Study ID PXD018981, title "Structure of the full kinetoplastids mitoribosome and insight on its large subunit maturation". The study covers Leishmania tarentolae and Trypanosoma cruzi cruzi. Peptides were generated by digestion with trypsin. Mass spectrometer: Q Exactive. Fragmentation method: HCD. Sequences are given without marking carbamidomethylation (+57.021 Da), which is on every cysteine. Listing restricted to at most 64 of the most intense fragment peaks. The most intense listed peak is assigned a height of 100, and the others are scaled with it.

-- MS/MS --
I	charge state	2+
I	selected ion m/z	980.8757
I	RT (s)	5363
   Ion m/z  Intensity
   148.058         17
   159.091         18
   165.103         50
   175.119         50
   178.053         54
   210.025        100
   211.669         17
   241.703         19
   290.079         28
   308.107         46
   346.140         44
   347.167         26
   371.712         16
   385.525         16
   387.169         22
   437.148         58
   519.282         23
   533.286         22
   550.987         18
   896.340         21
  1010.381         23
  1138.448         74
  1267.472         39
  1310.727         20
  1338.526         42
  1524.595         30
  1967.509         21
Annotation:
159.091,immonium W
175.119,y1
290.079,CE internal
308.107,b2
347.167,y3
387.169,EWA internal
437.148,b3
1010.381,y9
1138.448,y11
1267.472,y12
1338.526,y13
1524.595,y14
Rank 1: FCEWAEGADCSSDVGDR
ID confidence: very high
Alternative assignments: none found
Modified residues: only the fixed ones
Precursor mass error: +0.3 ppm
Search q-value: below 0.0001
Protein: Uncharacterized protein (LtaPh_1604200, A0A640KEA1)
Location: 143-159
Taxon: Leishmania tarentolae